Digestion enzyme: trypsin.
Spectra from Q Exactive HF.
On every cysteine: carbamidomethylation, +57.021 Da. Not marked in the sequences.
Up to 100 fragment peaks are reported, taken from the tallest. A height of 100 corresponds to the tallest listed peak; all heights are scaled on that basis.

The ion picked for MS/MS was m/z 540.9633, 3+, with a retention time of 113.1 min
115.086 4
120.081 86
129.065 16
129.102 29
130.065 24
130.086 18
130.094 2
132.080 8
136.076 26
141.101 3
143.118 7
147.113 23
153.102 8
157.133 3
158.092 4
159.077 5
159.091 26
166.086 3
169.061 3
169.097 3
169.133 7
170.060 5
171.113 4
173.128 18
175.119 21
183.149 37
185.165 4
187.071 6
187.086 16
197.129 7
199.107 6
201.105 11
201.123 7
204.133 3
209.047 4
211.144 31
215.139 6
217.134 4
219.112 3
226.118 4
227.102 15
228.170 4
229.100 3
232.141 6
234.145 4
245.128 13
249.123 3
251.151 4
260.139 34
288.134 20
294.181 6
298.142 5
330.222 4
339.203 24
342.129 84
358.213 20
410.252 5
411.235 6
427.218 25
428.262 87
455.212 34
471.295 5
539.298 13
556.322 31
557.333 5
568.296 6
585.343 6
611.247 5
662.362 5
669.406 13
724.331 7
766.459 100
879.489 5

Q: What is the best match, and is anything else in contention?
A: TWPEDIIPLQPVGR
ID confidence: 99%
Lower-ranked matches: nothing close

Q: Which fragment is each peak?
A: 175.119 (y1) | 232.141 (y2) | 428.262 (y4) | 556.322 (y5) | 669.406 (y6) | 766.459 (y7) | 288.134 (b2) | 158.092 (y1-NH3) | 410.252 (y4-H2O) | 411.235 (y4-NH3) | 539.298 (y5-NH3) | 611.247 (b5-H2O) | 724.331 (b6-H2O) | 260.139 (a2) | 339.203 (PLQ internal) | 342.129 (PED internal) | 455.212 (PEDI internal) | 568.296 (PEDII internal) | 159.091 (imm W)

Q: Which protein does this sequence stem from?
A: Catalase-4 (CAT4, O48561), residues 292 to 305 (shared; other genes: 1).

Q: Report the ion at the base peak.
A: m/z 766.459 = y7; the last 7 residues (PLQPVGR), charge 1+.

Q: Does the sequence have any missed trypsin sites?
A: No, none.